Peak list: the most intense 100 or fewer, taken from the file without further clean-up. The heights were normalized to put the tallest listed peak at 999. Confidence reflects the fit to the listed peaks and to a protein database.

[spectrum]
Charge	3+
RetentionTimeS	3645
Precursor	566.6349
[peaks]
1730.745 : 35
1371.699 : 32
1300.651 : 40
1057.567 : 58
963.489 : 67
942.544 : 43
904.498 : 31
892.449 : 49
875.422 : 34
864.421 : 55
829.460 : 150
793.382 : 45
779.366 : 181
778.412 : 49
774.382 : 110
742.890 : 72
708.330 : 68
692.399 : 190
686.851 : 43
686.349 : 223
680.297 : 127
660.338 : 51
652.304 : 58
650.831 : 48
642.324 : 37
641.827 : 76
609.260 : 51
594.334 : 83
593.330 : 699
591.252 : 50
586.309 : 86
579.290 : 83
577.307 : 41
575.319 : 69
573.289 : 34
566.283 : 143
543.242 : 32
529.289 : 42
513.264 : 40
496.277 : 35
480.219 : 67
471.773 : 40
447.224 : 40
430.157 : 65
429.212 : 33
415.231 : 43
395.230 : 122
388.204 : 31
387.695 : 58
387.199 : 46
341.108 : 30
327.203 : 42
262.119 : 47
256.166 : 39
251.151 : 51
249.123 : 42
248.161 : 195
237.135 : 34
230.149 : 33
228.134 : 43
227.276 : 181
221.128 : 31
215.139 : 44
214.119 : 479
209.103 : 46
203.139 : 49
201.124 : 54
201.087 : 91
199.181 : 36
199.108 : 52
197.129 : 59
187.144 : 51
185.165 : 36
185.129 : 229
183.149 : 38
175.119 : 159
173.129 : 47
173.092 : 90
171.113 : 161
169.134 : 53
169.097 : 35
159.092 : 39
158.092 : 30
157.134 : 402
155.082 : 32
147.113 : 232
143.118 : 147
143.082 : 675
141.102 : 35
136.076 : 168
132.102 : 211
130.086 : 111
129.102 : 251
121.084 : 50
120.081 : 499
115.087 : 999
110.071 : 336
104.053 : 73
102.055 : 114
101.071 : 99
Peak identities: 147.113 is y1+ +K | 248.161 is y2+ +T | 395.230 is y3+ +F | 496.277 is y4+ +T | 593.330 is y5+ +P | 692.399 is y6+ +V | 829.460 is y7+ +H | 415.231 is y7++ | 942.544 is y8+ +L | 471.773 is y8++ | 1057.567 is y9+ +D | 529.289 is y9++ | 586.309 is y10++ +N | 1300.651 is y11+ +E | 650.831 is y11++ | 1371.699 is y12+ +A | 686.349 is y12++ | 742.890 is y13++ +L | 778.412 is y14++ +A | 143.082 is b1+ +(+43.01)-V | 214.119 is b2+ +A | 327.203 is b3+ +L | 129.102 is y1-H2O+ | 130.086 is y1-NH3+ | 230.149 is y2-H2O+ | 575.319 is y5-H2O+ | 577.307 is y10-H2O++ | 641.827 is y11-H2O++ | 115.087 is a1+ | 157.134 is internal AL-CO | 169.134 is internal VP-CO | 171.113 is internal PT-CO | 173.092 is internal AE-CO | 185.129 is internal AL | 197.129 is internal VP | 199.108 is internal PT | 201.087 is internal AE | 221.128 is internal TF-CO | 237.135 is internal HV | 249.123 is internal TF | 251.151 is internal LH | 256.166 is internal ALA | 430.157 is internal AEND | 447.224 is internal PTFT | 480.219 is internal NDLH | 102.055 is immonium E | 110.071 is immonium H | 120.081 is immonium F | 121.084 is immonium F 13C | 594.334 is y5+ 13C | 642.324 is y11-H2O++ 13C | 686.851 is y12++ 13C
Interpretation: (+43.01)-VALAENDLHVPTFTK (confidence 85%) or none of these (confidence 15%)
Elemental formula: C76H120N20O24
Intensity explained: 71%
Bond coverage: 14 of 14
Measured neutral mass: 1696.883 Da

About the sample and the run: Proteolytic enzyme: trypsin. Fragmented using HCD.